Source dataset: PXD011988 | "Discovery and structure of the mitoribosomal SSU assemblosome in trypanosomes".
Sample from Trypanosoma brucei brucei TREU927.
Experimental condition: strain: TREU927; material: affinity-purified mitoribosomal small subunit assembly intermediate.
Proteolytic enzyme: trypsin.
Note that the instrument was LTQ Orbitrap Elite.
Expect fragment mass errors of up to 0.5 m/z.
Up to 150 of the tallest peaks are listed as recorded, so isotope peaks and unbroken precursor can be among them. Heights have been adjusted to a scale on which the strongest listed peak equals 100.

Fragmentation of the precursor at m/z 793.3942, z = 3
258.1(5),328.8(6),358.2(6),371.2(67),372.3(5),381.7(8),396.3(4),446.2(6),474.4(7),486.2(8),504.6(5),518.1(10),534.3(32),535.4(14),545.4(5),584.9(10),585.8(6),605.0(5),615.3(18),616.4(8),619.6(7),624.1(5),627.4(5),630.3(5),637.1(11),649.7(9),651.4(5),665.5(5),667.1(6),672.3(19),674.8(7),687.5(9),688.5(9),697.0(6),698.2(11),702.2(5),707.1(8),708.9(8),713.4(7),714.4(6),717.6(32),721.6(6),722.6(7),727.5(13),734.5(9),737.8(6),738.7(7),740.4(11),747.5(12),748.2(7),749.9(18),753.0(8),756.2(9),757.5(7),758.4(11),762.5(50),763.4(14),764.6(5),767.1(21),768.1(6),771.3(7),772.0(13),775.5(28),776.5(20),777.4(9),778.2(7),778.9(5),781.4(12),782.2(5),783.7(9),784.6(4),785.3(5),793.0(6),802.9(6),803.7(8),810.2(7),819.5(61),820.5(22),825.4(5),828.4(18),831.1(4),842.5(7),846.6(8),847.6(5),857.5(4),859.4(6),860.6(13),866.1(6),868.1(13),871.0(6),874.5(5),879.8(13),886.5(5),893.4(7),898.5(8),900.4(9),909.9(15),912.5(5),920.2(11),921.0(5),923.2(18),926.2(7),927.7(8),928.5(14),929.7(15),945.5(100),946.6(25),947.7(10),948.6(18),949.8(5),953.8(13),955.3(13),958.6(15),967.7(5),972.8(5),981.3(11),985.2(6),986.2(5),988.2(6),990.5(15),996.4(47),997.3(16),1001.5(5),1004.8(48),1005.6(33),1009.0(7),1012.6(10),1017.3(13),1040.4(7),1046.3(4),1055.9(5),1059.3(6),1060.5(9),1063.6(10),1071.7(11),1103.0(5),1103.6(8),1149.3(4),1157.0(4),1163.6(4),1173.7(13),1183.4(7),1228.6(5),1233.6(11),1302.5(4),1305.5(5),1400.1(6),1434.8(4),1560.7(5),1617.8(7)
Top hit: EAFSNIIAVDLEQEGPMYPVR
Conf.: 99%
Calculated monoisotopic mass: 2377.1624 Da
Matched intensity: 39%
From protein: Small ribosomal subunit protein uS5 C-terminal domain-containing protein (Tb10.70.0530, Q38AX6)
Residues: 196-216
Taxon: Trypanosoma brucei
Precursor neutral mass: 2377.161 Da
Stretches of unproven order: E1-I7, E12-Q13, P19-R21
Annotation: 945.5 is b9 | 371.2 is y3 | 819.5 is y7 | 762.5 is y6 | 1004.8 is b18^2 | 534.3 is y4 | 717.6 is y12^2 | 775.5 is b7 | 946.6 is b9 isotope | 820.5 is y7 isotope | 767.1 is y13^2 | 948.6 is y8 | 923.2 is b17^2 | 828.4 is b8-H2O | 535.4 is y4 isotope | 763.4 is y6 isotope | 928.5 is b9-NH3 | 1173.7 is b11 | 747.5 is a7 | 1060.5 is b10 | 707.1 is b13-H2O^2 | 381.7 is y6^2 | 846.6 is b8 | 665.5 is y5 | 949.8 is y8 isotope | 847.6 is b8 isotope | 372.3 is y3 isotope | 857.5 is b16^2